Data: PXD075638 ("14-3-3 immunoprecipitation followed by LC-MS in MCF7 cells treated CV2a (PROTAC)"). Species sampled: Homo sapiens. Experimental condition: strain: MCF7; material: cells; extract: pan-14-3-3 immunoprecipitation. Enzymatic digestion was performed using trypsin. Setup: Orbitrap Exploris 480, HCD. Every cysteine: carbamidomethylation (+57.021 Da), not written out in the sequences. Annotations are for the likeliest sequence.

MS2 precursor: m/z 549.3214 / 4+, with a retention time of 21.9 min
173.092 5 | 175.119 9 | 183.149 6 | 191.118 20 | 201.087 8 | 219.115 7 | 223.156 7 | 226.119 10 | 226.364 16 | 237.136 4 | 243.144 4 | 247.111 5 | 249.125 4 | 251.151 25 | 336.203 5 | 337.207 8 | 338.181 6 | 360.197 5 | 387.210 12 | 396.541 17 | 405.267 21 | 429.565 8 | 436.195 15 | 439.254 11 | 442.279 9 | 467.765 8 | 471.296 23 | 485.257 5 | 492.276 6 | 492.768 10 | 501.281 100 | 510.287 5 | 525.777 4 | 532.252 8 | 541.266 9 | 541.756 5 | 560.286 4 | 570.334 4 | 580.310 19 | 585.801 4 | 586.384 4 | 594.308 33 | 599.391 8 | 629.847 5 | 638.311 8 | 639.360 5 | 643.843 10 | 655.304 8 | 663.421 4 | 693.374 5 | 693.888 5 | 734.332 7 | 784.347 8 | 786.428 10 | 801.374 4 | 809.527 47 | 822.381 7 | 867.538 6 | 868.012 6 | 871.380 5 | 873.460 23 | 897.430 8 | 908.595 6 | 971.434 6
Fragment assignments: {"y4": 471.296, "y5": 599.391, "y7": 809.527, "y7 2+": 405.267, "y8": 908.595, "b2": 219.115, "b10 2+": 525.777, "b11 2+": 594.308, "b11 3+": 396.541, "b12 2+": 643.843, "b12 3+": 429.565, "b13 2+": 693.374, "b11-NH3 2+": 585.801, "a2": 191.118, "internal-HVV": 336.203, "internal-PIKPQV": 663.421}
Putative peptide: AFNKPHLANGHVVPIKPQVK
Confidence in the match: 90%
Molecular formula: C102H164N30O24
Monoisotopic mass: 2193.2535 Da
Matched intensity: 32%
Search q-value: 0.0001
Protein match: Mitotic interactor and substrate of PLK1 (MISP, Q8IVT2)
Residues: 233-252
Taxon: Homo sapiens
Measured neutral mass: 2193.256 Da
Stretches of unproven order: A1-F2, N3-G10, P14-I15, P17-K20